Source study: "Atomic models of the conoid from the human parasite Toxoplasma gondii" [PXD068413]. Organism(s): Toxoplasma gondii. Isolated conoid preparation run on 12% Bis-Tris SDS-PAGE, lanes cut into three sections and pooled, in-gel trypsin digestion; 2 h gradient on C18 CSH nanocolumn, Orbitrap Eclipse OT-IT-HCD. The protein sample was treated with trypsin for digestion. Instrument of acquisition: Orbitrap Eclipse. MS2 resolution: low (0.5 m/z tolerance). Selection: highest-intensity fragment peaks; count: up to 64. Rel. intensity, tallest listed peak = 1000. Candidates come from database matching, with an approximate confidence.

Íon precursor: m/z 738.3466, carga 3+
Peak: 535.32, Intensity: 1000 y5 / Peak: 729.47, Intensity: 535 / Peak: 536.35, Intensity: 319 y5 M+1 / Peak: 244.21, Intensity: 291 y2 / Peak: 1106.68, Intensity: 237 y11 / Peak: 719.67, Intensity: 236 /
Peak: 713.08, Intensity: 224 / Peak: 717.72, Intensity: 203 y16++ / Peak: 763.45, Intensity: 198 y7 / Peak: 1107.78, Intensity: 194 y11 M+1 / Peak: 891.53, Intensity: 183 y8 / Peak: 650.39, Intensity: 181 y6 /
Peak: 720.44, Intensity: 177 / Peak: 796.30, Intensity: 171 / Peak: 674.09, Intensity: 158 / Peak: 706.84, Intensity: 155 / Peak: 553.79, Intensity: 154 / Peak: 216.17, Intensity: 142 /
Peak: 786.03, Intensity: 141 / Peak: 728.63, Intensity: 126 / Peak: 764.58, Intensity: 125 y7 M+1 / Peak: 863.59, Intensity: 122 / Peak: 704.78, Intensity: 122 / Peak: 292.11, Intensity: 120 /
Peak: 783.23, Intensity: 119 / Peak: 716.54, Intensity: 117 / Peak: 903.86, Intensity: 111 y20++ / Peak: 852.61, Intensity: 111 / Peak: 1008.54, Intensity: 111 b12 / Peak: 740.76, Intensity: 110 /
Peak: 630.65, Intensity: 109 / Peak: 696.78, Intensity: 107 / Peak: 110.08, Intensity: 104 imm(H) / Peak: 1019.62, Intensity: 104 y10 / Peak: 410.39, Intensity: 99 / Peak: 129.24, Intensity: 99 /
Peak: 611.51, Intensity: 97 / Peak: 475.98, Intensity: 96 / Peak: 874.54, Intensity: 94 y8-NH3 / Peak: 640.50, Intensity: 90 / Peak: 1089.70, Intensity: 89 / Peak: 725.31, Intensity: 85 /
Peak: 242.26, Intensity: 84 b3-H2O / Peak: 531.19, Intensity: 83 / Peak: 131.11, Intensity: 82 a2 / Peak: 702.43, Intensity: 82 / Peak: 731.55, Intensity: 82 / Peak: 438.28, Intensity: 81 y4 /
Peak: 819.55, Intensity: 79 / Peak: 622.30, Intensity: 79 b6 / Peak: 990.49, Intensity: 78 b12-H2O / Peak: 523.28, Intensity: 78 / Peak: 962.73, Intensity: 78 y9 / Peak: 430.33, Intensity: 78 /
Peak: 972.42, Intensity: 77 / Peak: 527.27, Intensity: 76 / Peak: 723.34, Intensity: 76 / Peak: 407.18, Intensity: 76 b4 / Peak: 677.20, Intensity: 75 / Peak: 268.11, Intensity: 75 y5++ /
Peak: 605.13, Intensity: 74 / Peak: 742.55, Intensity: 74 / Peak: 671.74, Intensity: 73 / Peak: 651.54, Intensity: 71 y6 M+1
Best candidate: SATM(ox)SQSAGGGGVSGAQLDPGHPK (confidence 99%)
Modifications: oxidation on M4; Calculated monoisotopic mass: 2212.0179 Da; Mass error: +0.1 ppm; Explained intensity: 46%; Source protein: Rhoptry protein, putative (TGME49_315940, S8EQK5); Position in protein: 297-320; Species: Toxoplasma gondii